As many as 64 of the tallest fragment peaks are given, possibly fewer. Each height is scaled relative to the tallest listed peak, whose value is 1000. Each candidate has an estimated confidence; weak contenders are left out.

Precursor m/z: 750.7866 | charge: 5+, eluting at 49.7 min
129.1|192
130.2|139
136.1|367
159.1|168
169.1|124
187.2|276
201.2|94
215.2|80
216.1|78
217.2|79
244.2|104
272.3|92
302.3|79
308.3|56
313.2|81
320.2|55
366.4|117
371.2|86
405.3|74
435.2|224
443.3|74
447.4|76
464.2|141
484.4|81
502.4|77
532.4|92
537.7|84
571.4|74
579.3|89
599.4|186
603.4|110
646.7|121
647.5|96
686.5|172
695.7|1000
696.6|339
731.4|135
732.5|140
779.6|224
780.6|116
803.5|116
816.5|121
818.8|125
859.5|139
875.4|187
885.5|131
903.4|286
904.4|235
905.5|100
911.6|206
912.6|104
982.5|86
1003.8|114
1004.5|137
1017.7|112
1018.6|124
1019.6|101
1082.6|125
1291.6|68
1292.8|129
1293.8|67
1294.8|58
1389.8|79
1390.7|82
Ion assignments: [(129.1, "a1+ or y1-H2O+"), (136.1, "imm(Y)"), (217.2, "y2-NH3+"), (320.2, "b2+"), (366.4, "b6++"), (371.2, "y3+"), (435.2, "b3+"), (484.4, "y4+"), (532.4, "b4+"), (603.4, "b5+ or y5-H2O+"), (695.7, "y13++"), (731.4, "b6+"), (779.6, "y15++"), (803.5, "y7-H2O+"), (875.4, "a8+"), (903.4, "b8+"), (982.5, "b9-H2O+"), (1082.6, "y10+"), (1291.6, "b12+"), (1292.8, "y12+"), (1293.8, "y12+ isotope"), (1389.8, "y13+"), (1390.7, "y13+ isotope")]
Likeliest peptide: RYDPAQATPPPPPLPSQYSQPAPPLSSSSLHIHSK via the M+1 peak
How sure: 80%
Not ruled out: n/a
Neutral mass: 3748.897 Da (M+1 peak)

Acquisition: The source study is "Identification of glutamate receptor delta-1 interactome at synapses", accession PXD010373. Derived from Mus musculus. Conditions of this sample: strain: Swiss; material: brain synaptic membrane fraction; time: postnatal day 15; extract: immunoprecipitation, on-bead tryptic digest. Digestion: trypsin. Instrument: Orbitrap Fusion Lumos; fragmentation: HCD. Fragments were measured at unit resolution, so match them within 0.5 m/z.